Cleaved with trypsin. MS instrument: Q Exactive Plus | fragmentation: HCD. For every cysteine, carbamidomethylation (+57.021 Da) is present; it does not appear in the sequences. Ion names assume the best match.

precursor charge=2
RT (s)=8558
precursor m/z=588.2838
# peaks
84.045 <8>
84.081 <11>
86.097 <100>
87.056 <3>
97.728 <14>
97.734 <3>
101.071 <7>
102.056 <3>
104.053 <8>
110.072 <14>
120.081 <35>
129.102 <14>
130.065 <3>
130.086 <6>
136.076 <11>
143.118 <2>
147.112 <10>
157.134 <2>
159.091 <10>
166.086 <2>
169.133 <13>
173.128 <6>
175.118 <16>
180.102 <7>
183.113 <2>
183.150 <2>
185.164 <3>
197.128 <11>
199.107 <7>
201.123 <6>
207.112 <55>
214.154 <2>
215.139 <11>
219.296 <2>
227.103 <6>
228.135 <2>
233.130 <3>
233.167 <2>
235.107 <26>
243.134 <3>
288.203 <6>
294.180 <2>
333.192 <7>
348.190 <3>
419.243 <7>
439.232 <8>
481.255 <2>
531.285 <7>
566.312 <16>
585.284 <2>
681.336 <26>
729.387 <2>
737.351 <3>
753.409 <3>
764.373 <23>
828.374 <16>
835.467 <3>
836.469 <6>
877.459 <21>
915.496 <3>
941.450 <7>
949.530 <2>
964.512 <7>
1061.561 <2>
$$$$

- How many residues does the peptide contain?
  9 amino acid residues.

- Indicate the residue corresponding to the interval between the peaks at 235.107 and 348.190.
  A residue mass of 113.084, that of leucine or isoleucine (L/I), matches the observed gap of 113.083.

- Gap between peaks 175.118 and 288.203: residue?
  Taking the difference yields 113.085, in agreement with leucine or isoleucine (L/I), residue mass 113.084.

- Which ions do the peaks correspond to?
  - y(1) +R, 175.118
- y(2) +L, 288.203
- y(3) +M, 419.243
- y(4) +F, 566.312
- y(5) +D, 681.336
- y(6) +M[Oxidation], 828.374
- y(7) +L, 941.450
- b(2) +SF, 235.107
- b(3) +L, 348.190
- y(6)-CH4SO, 764.373
- y(7)-CH4SO, 877.459
- a(2), 207.112
- imm(L/I), 86.097
- imm(M), 104.053
- imm(F), 120.081

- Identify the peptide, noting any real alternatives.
  SFLM[Oxidation]DFMLR
Reliability: secure, 99%
Could also be: none

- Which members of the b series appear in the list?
  b2 and b3.

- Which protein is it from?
  Atlastin-1 (Atl1, Q8BH66), residues 81 to 89.

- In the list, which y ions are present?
  y1, y2, y3, y4, y5, y6 and y7.

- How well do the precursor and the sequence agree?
  The theoretical value, m/z 588.2830, yields a relative error of +1.3 ppm.